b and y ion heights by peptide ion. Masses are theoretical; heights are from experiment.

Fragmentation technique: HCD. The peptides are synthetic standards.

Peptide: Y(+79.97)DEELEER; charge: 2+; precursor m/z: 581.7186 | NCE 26
mz=175.1190 | height=28.0 | assignment=y1
mz=304.1616 | height=52.0 | assignment=y2
mz=359.0639 | height=50.0 | assignment=b2
mz=433.2041 | height=92.0 | assignment=y3
mz=488.1065 | height=18.0 | assignment=b3
mz=546.2882 | height=100.0 | assignment=y4
mz=617.1490 | height=26.0 | assignment=b4
mz=675.3308 | height=75.0 | assignment=y5
mz=730.2332 | height=8.0 | assignment=b5
mz=804.3734 | height=76.0 | assignment=y6
mz=919.4003 | height=22.0 | assignment=y7
mz=988.3183 | height=2.0 | assignment=b7

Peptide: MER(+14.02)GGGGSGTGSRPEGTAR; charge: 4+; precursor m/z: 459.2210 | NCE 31
mz=175.1190 | height=6.0 | assignment=y1
mz=315.6639 | height=3.0 | assignment=y6^2
mz=344.5125 | height=3.0 | assignment=y10^3
mz=404.2252 | height=4.0 | assignment=y4
mz=431.2071 | height=1.0 | assignment=b3
mz=437.2305 | height=13.0 | assignment=y8^2
mz=465.7412 | height=100.0 | assignment=y9^2
mz=516.2651 | height=42.0 | assignment=y10^2
mz=525.2645 | height=14.0 | assignment=y17^3
mz=544.7758 | height=56.0 | assignment=y11^2
mz=568.2787 | height=57.0 | assignment=y18^3
mz=588.2918 | height=14.0 | assignment=y12^2
mz=602.2715 | height=8.0 | assignment=b6
mz=616.8026 | height=4.0 | assignment=y13^2
mz=630.3206 | height=15.0 | assignment=y6
mz=645.3133 | height=1.0 | assignment=y14^2
mz=659.2930 | height=24.0 | assignment=b7
mz=702.3347 | height=3.0 | assignment=y16^2
mz=746.3250 | height=8.0 | assignment=b8
mz=803.3464 | height=10.0 | assignment=b9

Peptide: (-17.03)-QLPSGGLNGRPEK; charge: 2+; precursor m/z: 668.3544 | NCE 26
mz=147.1128 | height=4.0 | assignment=y1
mz=322.1761 | height=2.0 | assignment=b3
mz=373.2082 | height=10.0 | assignment=y3
mz=409.2082 | height=1.0 | assignment=b4
mz=435.7432 | height=2.0 | assignment=y8^2
mz=464.2540 | height=6.0 | assignment=y9^2
mz=466.2296 | height=1.0 | assignment=b5
mz=507.7700 | height=2.0 | assignment=y10^2
mz=523.2511 | height=7.0 | assignment=b6
mz=529.3093 | height=1.0 | assignment=y4
mz=556.2964 | height=100.0 | assignment=y11^2
mz=586.3307 | height=8.0 | assignment=y5
mz=636.3351 | height=1.0 | assignment=b7
mz=700.3737 | height=12.0 | assignment=y6
mz=813.4577 | height=3.0 | assignment=y7
mz=870.4792 | height=5.0 | assignment=y8
mz=927.5007 | height=8.0 | assignment=y9
mz=963.5007 | height=8.0 | assignment=b10
mz=1014.5327 | height=8.0 | assignment=y10
mz=1111.5854 | height=2.0 | assignment=y11
mz=1189.5961 | height=4.0 | assignment=b12

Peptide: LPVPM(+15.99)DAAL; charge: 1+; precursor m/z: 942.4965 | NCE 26
mz=211.1441 | height=2.0 | assignment=b2
mz=310.2125 | height=1.0 | assignment=b3
mz=407.2653 | height=1.0 | assignment=b4
mz=554.3007 | height=2.0 | assignment=b5
mz=633.2913 | height=100.0 | assignment=y6
mz=669.3276 | height=6.0 | assignment=b6
mz=732.3597 | height=5.0 | assignment=y7
mz=740.3647 | height=9.0 | assignment=b7
mz=811.4019 | height=13.0 | assignment=b8
mz=829.4124 | height=5.0 | assignment=y8

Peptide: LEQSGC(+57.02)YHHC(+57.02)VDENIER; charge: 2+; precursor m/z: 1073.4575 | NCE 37
mz=175.1190 | height=43.0 | assignment=y1
mz=243.1339 | height=19.0 | assignment=b2
mz=304.1616 | height=8.0 | assignment=y2
mz=371.1925 | height=9.0 | assignment=b3
mz=417.2456 | height=6.0 | assignment=y3
mz=531.2885 | height=26.0 | assignment=y4
mz=586.2617 | height=12.0 | assignment=y9^2
mz=654.7911 | height=13.0 | assignment=y10^2
mz=660.3311 | height=65.0 | assignment=y5
mz=736.3228 | height=5.0 | assignment=y11^2
mz=775.3581 | height=22.0 | assignment=y6
mz=816.3381 | height=6.0 | assignment=y12^2
mz=838.3400 | height=4.0 | assignment=b7
mz=844.8488 | height=10.0 | assignment=y13^2
mz=874.4265 | height=18.0 | assignment=y7
mz=888.3649 | height=8.0 | assignment=y14^2
mz=975.3989 | height=14.0 | assignment=b8
mz=1034.4572 | height=75.0 | assignment=y8
mz=1112.4578 | height=8.0 | assignment=b9
mz=1171.5160 | height=100.0 | assignment=y9
mz=1308.5750 | height=32.0 | assignment=y10
mz=1471.6383 | height=11.0 | assignment=y11
mz=1688.6904 | height=5.0 | assignment=y13
mz=1775.7224 | height=5.0 | assignment=y14

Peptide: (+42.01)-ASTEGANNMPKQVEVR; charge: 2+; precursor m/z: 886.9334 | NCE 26
mz=175.1190 | height=18.0 | assignment=y1
mz=274.1874 | height=29.0 | assignment=y2
mz=302.1347 | height=12.0 | assignment=b3
mz=403.2299 | height=29.0 | assignment=y3
mz=431.1772 | height=13.0 | assignment=b4
mz=488.1987 | height=21.0 | assignment=b5
mz=502.2984 | height=21.0 | assignment=y4
mz=550.7977 | height=15.0 | assignment=y9^2
mz=559.2358 | height=15.0 | assignment=b6
mz=607.8192 | height=12.0 | assignment=y10^2
mz=630.3569 | height=17.0 | assignment=y5
mz=643.3377 | height=11.0 | assignment=y11^2
mz=671.8484 | height=36.0 | assignment=y12^2
mz=736.3698 | height=23.0 | assignment=y13^2
mz=786.8936 | height=12.0 | assignment=y14^2
mz=787.3217 | height=21.0 | assignment=b8
mz=830.4096 | height=25.0 | assignment=y15^2
mz=855.5047 | height=100.0 | assignment=y7
mz=918.3622 | height=24.0 | assignment=b9
mz=986.5452 | height=23.0 | assignment=y8
mz=1100.5881 | height=22.0 | assignment=y9
mz=1214.6310 | height=17.0 | assignment=y10
mz=1285.6681 | height=7.0 | assignment=y11
mz=1342.6896 | height=19.0 | assignment=y12
mz=1471.7322 | height=8.0 | assignment=y13
mz=1499.6794 | height=6.0 | assignment=b14

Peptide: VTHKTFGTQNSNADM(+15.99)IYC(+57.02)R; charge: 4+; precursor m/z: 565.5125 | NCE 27
mz=175.1190 | height=7.0 | assignment=y1
mz=201.1234 | height=7.0 | assignment=b2
mz=249.6101 | height=5.0 | assignment=y3^2
mz=306.1521 | height=3.0 | assignment=y4^2
mz=335.1496 | height=18.0 | assignment=y2
mz=338.1823 | height=3.0 | assignment=b3
mz=379.6698 | height=9.0 | assignment=y5^2
mz=401.2035 | height=1.0 | assignment=b11^3
mz=436.7349 | height=4.0 | assignment=b8^2
mz=437.1833 | height=4.0 | assignment=y6^2
mz=462.8969 | height=6.0 | assignment=b13^3
mz=466.2773 | height=2.0 | assignment=b4
mz=472.7019 | height=2.0 | assignment=y7^2
mz=498.2129 | height=100.0 | assignment=y3
mz=500.7642 | height=8.0 | assignment=b9^2
mz=550.2510 | height=11.0 | assignment=b15^3
mz=557.7856 | height=12.0 | assignment=b10^2
mz=601.3016 | height=8.0 | assignment=b11^2
mz=611.2970 | height=53.0 | assignment=y4
mz=658.3231 | height=21.0 | assignment=b12^2
mz=693.8417 | height=15.0 | assignment=b13^2
mz=751.3552 | height=45.0 | assignment=b14^2
mz=758.3324 | height=15.0 | assignment=y5
mz=771.4148 | height=2.0 | assignment=b7
mz=824.8729 | height=20.0 | assignment=b15^2
mz=873.3593 | height=10.0 | assignment=y6
mz=881.4149 | height=2.0 | assignment=b16^2
mz=944.3964 | height=4.0 | assignment=y7
mz=1000.5211 | height=2.0 | assignment=b9

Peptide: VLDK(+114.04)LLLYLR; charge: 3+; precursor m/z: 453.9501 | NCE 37
mz=175.1190 | height=36.0 | assignment=y1
mz=213.1598 | height=14.0 | assignment=b2
mz=282.6788 | height=1.0 | assignment=y4^2
mz=285.6659 | height=1.0 | assignment=b4^2
mz=288.2030 | height=21.0 | assignment=y2
mz=328.1867 | height=2.0 | assignment=b3
mz=451.2664 | height=70.0 | assignment=y3
mz=564.3504 | height=100.0 | assignment=y4
mz=570.3246 | height=4.0 | assignment=b4
mz=677.4344 | height=49.0 | assignment=y5
mz=683.4086 | height=8.0 | assignment=b5
mz=790.5186 | height=28.0 | assignment=y6
mz=796.4927 | height=3.0 | assignment=b6
mz=1032.6564 | height=2.0 | assignment=y7
mz=1147.6833 | height=2.0 | assignment=y8

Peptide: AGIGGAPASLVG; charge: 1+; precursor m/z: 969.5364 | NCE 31
mz=175.1077 | height=5.0 | assignment=y2
mz=242.1499 | height=1.0 | assignment=b3
mz=288.1918 | height=2.0 | assignment=y3
mz=299.1714 | height=4.0 | assignment=b4
mz=356.1928 | height=9.0 | assignment=b5
mz=375.2238 | height=5.0 | assignment=y4
mz=427.2299 | height=34.0 | assignment=b6
mz=524.2827 | height=9.0 | assignment=b7
mz=543.3137 | height=100.0 | assignment=y6
mz=595.3198 | height=15.0 | assignment=b8
mz=614.3508 | height=5.0 | assignment=y7
mz=682.3519 | height=16.0 | assignment=b9
mz=728.3937 | height=2.0 | assignment=y9
mz=795.4359 | height=14.0 | assignment=b10
mz=894.5043 | height=7.0 | assignment=b11

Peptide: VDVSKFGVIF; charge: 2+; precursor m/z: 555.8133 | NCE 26
mz=166.0863 | height=100.0 | assignment=y1
mz=215.1026 | height=52.0 | assignment=b2
mz=279.1703 | height=35.0 | assignment=y2
mz=314.1711 | height=12.0 | assignment=b3
mz=401.2031 | height=5.0 | assignment=b4
mz=416.7318 | height=3.0 | assignment=b8^2
mz=473.2738 | height=11.0 | assignment=b9^2
mz=582.3286 | height=5.0 | assignment=y5
mz=676.3665 | height=4.0 | assignment=b6
mz=710.4236 | height=13.0 | assignment=y6
mz=733.3879 | height=11.0 | assignment=b7
mz=797.4556 | height=60.0 | assignment=y7
mz=832.4564 | height=99.0 | assignment=b8
mz=896.5240 | height=64.0 | assignment=y8
mz=945.5404 | height=53.0 | assignment=b9
mz=1011.5510 | height=34.0 | assignment=y9

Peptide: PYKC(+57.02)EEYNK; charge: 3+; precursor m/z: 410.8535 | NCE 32
mz=147.1128 | height=100.0 | assignment=y1
mz=195.1128 | height=13.0 | assignment=b3^2
mz=261.1234 | height=20.0 | assignment=b2
mz=261.1557 | height=34.0 | assignment=y2
mz=389.2183 | height=11.0 | assignment=b3
mz=424.2191 | height=14.0 | assignment=y3
mz=485.7186 | height=19.0 | assignment=y7^2
mz=553.2617 | height=15.0 | assignment=y4
mz=567.2502 | height=9.0 | assignment=y8^2
mz=682.3043 | height=14.0 | assignment=y5
mz=807.3342 | height=7.0 | assignment=b6
mz=842.3349 | height=35.0 | assignment=y6

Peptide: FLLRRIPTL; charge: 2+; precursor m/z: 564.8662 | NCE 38
mz=132.1019 | height=17.4 | assignment=y1
mz=261.1598 | height=55.1 | assignment=b2
mz=330.2024 | height=65.2 | assignment=y3
mz=343.7267 | height=100.0 | assignment=b5^2
mz=400.2687 | height=5.8 | assignment=b6^2
mz=434.7900 | height=17.4 | assignment=y7^2
mz=443.2864 | height=7.2 | assignment=y4
mz=448.7951 | height=8.7 | assignment=b7^2
mz=491.3320 | height=11.6 | assignment=y8^2
mz=499.3189 | height=26.1 | assignment=b8^2
mz=530.3449 | height=14.5 | assignment=b4
mz=599.3875 | height=29.0 | assignment=y5
mz=686.4460 | height=8.7 | assignment=b5